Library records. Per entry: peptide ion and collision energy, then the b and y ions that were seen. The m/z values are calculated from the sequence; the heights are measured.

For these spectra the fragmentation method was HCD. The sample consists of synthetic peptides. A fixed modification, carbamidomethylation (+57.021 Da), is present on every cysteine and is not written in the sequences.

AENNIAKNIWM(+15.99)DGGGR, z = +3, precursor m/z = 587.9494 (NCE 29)
BEGIN PEAKS
{"mz": 610.796, "i": 999} y11^2
{"mz": 461.210, "i": 789} y5
{"mz": 608.246, "i": 759} y6
{"mz": 346.183, "i": 500} y4
{"mz": 794.325, "i": 460} y7
{"mz": 781.381, "i": 380} y14^2
{"mz": 201.087, "i": 350} b2
{"mz": 667.338, "i": 340} y12^2
{"mz": 575.277, "i": 230} y10^2
{"mz": 968.516, "i": 220} b9
{"mz": 429.173, "i": 200} b4
{"mz": 724.359, "i": 200} y13^2
{"mz": 542.257, "i": 190} b5
{"mz": 1021.452, "i": 180} y9
{"mz": 855.432, "i": 170} b8
{"mz": 397.666, "i": 130} y7^2
{"mz": 304.626, "i": 100} y6^2
{"mz": 907.409, "i": 100} y8
{"mz": 315.130, "i": 80} b3
{"mz": 175.119, "i": 70} y1
{"mz": 651.319, "i": 70} b11^2
{"mz": 741.389, "i": 60} b7
{"mz": 577.801, "i": 50} b10^2
{"mz": 289.162, "i": 40} y3
{"mz": 454.208, "i": 40} y8^2
{"mz": 845.902, "i": 40} y15^2
{"mz": 1220.584, "i": 30} y11
{"mz": 428.220, "i": 20} b8^2
END PEAKS

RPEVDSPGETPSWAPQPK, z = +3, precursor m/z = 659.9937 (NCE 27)
BEGIN PEAKS
{"mz": 455.743, "i": 999} y8^2
{"mz": 910.478, "i": 999} y8
{"mz": 1068.496, "i": 519} b10
{"mz": 967.448, "i": 509} b9
{"mz": 684.331, "i": 410} b6
{"mz": 534.751, "i": 340} b10^2
{"mz": 469.277, "i": 310} y4
{"mz": 813.425, "i": 250} y7
{"mz": 540.314, "i": 240} y5
{"mz": 726.393, "i": 220} y6
{"mz": 244.166, "i": 190} y2
{"mz": 838.405, "i": 190} b8
{"mz": 484.228, "i": 170} b9^2
{"mz": 506.267, "i": 170} y9^2
{"mz": 597.299, "i": 130} b5
{"mz": 1011.526, "i": 80} y9
{"mz": 419.706, "i": 50} b8^2
{"mz": 482.272, "i": 40} b4
{"mz": 647.825, "i": 40} y12^2
{"mz": 755.352, "i": 30} b14^2
{"mz": 254.161, "i": 20} b2
{"mz": 1252.580, "i": 20} b12
{"mz": 383.204, "i": 10} b3
{"mz": 391.196, "i": 10} b7^2
{"mz": 1197.590, "i": 10} y11
END PEAKS

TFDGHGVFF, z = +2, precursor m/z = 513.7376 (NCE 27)
BEGIN PEAKS
{"mz": 166.086, "i": 999} y1
{"mz": 714.321, "i": 689} b7
{"mz": 778.352, "i": 609} y7
{"mz": 861.389, "i": 450} b8
{"mz": 313.155, "i": 430} y2
{"mz": 249.123, "i": 160} b2
{"mz": 615.252, "i": 160} b6
{"mz": 925.420, "i": 120} y8
{"mz": 663.325, "i": 60} y6
{"mz": 558.231, "i": 50} b5
{"mz": 606.303, "i": 50} y5
{"mz": 357.664, "i": 40} b7^2
{"mz": 463.214, "i": 30} y8^2
{"mz": 308.130, "i": 20} b6^2
END PEAKS

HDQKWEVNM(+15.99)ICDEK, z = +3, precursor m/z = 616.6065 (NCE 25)
BEGIN PEAKS
{"mz": 786.832, "i": 999} b12^2
{"mz": 276.155, "i": 777} y2
{"mz": 462.222, "i": 333} b7^2
{"mz": 925.375, "i": 333} y7
{"mz": 253.093, "i": 222} b2
{"mz": 412.688, "i": 222} b6^2
{"mz": 551.213, "i": 222} y4
{"mz": 664.297, "i": 222} y5
{"mz": 824.369, "i": 222} b6
{"mz": 855.877, "i": 222} y13^2
{"mz": 147.113, "i": 111} y1
{"mz": 592.761, "i": 111} b9^2
{"mz": 798.363, "i": 111} y12^2
{"mz": 811.332, "i": 111} y6
{"mz": 923.437, "i": 111} b7
END PEAKS

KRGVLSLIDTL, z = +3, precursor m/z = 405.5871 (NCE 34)
BEGIN PEAKS
{"mz": 132.102, "i": 999} y1
{"mz": 377.750, "i": 649} b7^2
{"mz": 754.493, "i": 509} b7
{"mz": 491.806, "i": 350} b9^2
{"mz": 233.150, "i": 250} y2
{"mz": 641.409, "i": 200} b6
{"mz": 554.377, "i": 180} b5
{"mz": 321.208, "i": 140} b6^2
{"mz": 434.292, "i": 130} b8^2
{"mz": 441.293, "i": 90} b4
{"mz": 982.604, "i": 90} b9
{"mz": 277.692, "i": 60} b5^2
{"mz": 867.577, "i": 50} b8
{"mz": 285.203, "i": 30} b2
{"mz": 542.330, "i": 20} b10^2
END PEAKS

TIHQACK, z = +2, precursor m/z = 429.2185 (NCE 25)
BEGIN PEAKS
{"mz": 322.153, "i": 999} y5^2
{"mz": 643.298, "i": 659} y5
{"mz": 506.239, "i": 170} y4
{"mz": 215.139, "i": 110} b2
{"mz": 352.198, "i": 100} b3
{"mz": 378.695, "i": 90} y6^2
{"mz": 378.181, "i": 80} y3
{"mz": 147.113, "i": 60} y1
{"mz": 307.143, "i": 40} y2
{"mz": 551.294, "i": 30} b5
{"mz": 711.324, "i": 30} b6
{"mz": 480.257, "i": 20} b4
{"mz": 756.382, "i": 10} y6
END PEAKS

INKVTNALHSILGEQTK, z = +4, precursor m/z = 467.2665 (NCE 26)
BEGIN PEAKS
{"mz": 584.992, "i": 999} y16^3
{"mz": 562.283, "i": 500} y5
{"mz": 755.915, "i": 327} y14^2
{"mz": 675.367, "i": 307} y6
{"mz": 706.381, "i": 250} y13^2
{"mz": 539.804, "i": 230} b10^2
{"mz": 540.302, "i": 154} b15^3
{"mz": 546.977, "i": 154} y15^3
{"mz": 875.483, "i": 154} y8
{"mz": 596.346, "i": 135} b11^2
{"mz": 506.775, "i": 115} y9^2
{"mz": 147.113, "i": 96} y1
{"mz": 573.984, "i": 77} b16^3
{"mz": 598.835, "i": 77} y11^2
{"mz": 655.857, "i": 77} y12^2
{"mz": 788.451, "i": 77} y7
{"mz": 248.160, "i": 58} y2
{"mz": 338.187, "i": 58} y6^2
{"mz": 360.205, "i": 58} b10^3
{"mz": 496.288, "i": 58} b9^2
{"mz": 505.262, "i": 58} y4
{"mz": 741.425, "i": 58} b7
{"mz": 228.134, "i": 38} b2
{"mz": 376.219, "i": 38} y3
{"mz": 1012.542, "i": 38} y9
END PEAKS

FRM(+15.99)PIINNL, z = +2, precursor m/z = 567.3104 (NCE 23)
BEGIN PEAKS
{"mz": 774.433, "i": 999} b6
{"mz": 501.763, "i": 762} b8^2
{"mz": 888.476, "i": 618} b7
{"mz": 661.349, "i": 565} b5
{"mz": 246.145, "i": 421} y2
{"mz": 360.188, "i": 342} y3
{"mz": 473.272, "i": 184} y4
{"mz": 444.742, "i": 171} b7^2
{"mz": 1002.519, "i": 158} b8
{"mz": 451.212, "i": 131} b3
{"mz": 683.409, "i": 79} y6
{"mz": 304.177, "i": 66} b2
{"mz": 331.178, "i": 66} b5^2
{"mz": 387.720, "i": 66} b6^2
{"mz": 132.102, "i": 53} y1
{"mz": 830.444, "i": 53} y7
END PEAKS

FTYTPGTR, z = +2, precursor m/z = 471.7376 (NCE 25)
BEGIN PEAKS
{"mz": 694.352, "i": 999} y6
{"mz": 430.241, "i": 529} y4
{"mz": 531.289, "i": 320} y5
{"mz": 249.123, "i": 310} b2
{"mz": 795.400, "i": 200} y7
{"mz": 215.624, "i": 50} y4^2
{"mz": 513.234, "i": 40} b4
{"mz": 412.187, "i": 20} b3
{"mz": 333.188, "i": 10} y3
{"mz": 347.680, "i": 10} y6^2
{"mz": 398.203, "i": 10} y7^2
END PEAKS

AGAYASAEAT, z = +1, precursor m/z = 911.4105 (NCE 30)
BEGIN PEAKS
{"mz": 363.166, "i": 999} b4
{"mz": 434.203, "i": 797} b5
{"mz": 200.103, "i": 595} b3
{"mz": 521.235, "i": 500} b6
{"mz": 721.315, "i": 500} b8
{"mz": 592.273, "i": 416} b7
{"mz": 792.352, "i": 285} b9
{"mz": 191.103, "i": 95} y2
{"mz": 320.145, "i": 95} y3
{"mz": 120.066, "i": 59} y1
END PEAKS